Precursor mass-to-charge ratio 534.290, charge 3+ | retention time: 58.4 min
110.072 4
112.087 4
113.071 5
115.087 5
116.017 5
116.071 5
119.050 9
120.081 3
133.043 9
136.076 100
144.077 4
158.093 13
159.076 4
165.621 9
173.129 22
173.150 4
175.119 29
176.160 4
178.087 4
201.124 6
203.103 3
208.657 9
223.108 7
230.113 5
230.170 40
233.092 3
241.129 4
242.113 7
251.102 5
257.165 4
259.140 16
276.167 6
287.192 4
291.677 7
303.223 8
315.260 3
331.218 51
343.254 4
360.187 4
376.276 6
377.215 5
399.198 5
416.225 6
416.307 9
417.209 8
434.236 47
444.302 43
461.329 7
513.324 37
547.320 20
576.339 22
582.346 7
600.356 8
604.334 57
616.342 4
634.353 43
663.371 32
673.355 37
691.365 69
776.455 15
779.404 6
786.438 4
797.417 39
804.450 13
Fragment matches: R-NH3 immonium (112.087), C(cam) immonium (133.043), Y immonium (136.076), y_1-NH3 (158.093), internal-GT (159.076), internal-SI-CO (173.129), y_1 (175.119), internal-SI (201.124), internal-TT (203.103), internal-YS-CO (223.108), whole tag (230.170), internal-YS-H2O (233.092), internal-YS (251.102), y_2-NH3 (259.140), y_2 (276.167), a_1 (303.223), b_1 (331.218), y_3-NH3 (360.187), y_3 (377.215), y_4-H2O (416.225), a_2 (416.307), y_4-NH3 (417.209), y_4 (434.236), b_2 (444.302), y_5 (547.320), a_3 (576.339), b_3 (604.334), y_6-H2O (616.342), y_6 (634.353), a_4 (663.371), b_4-H2O (673.355), b_4 (691.365), a_5 (776.455), y_7-H2O (779.404), b_5-H2O (786.438), y_7 (797.417), b_5 (804.450)
Proposed peptides:
#1 [TMT6plex]-TLC[Carbamidomethyl]SIYSLGTTR | 99%
Modified residues: a TMT 6/10/11-plex tag on the N-terminus and carbamidomethylation on C3
Matched intensity: 82%
Cleavages seen: 11 of 11
Protein match: Ryanodine receptor 1 (Ryr1, E9PZQ0)
Protein positions: 3169-3180
Order taken from the database: none

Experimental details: Species of origin: Mus musculus. Conditions of this sample: material: skeletal muscle. Protease: trypsin. Mass spectrometer: Q Exactive HF.